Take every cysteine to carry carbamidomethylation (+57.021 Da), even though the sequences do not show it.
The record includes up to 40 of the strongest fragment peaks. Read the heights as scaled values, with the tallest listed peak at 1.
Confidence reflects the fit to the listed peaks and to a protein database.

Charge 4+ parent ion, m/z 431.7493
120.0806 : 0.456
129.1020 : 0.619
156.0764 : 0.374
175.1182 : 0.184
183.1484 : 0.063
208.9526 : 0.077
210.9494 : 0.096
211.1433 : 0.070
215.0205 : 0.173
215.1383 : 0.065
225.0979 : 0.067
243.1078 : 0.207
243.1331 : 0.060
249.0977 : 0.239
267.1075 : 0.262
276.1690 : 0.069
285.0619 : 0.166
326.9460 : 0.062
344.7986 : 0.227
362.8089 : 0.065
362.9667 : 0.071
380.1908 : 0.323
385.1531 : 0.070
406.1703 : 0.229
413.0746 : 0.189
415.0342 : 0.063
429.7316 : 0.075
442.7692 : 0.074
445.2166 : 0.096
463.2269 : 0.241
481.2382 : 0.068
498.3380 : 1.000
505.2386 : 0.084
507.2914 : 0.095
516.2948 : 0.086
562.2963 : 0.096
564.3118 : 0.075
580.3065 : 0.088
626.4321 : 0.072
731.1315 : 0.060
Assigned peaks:
F immonium	120.08
y1	175.12
internal PI-CO	183.15
internal PI	211.14
internal IT	215.14
internal LE	243.13
b2-H2O	249.10
b2	267.11
internal FK	276.17
b3	380.19
y7-H2O^2+	442.77
b4-H2O	463.23
b4	481.24
y4	498.34
y8-H2O^2+	507.29
y8^2+	516.29
b5-H2O	562.30
b5	580.31
y5	626.43
Plausible peptides: {"EHITVLEEFKPIIR": "firm"}
Modified residues: none; Molecular formula: C80H130N20O22; Matched intensity: 53%; Measured neutral mass: 1722.968 Da

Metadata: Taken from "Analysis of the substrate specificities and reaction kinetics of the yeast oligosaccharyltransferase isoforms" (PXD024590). The sample originates from Saccharomyces cerevisiae. Experimental condition: strain: BY4742 derivative; material: purified oligosaccharyltransferase complex; genotype: OST3 complex only (ost6 deletion, OST3 overexpression, OST4-1D4 tag); extract: tryptic peptides, EndoH deglycosylated. Proteolytic enzyme: trypsin. How were the spectra acquired? On Q Exactive, using HCD.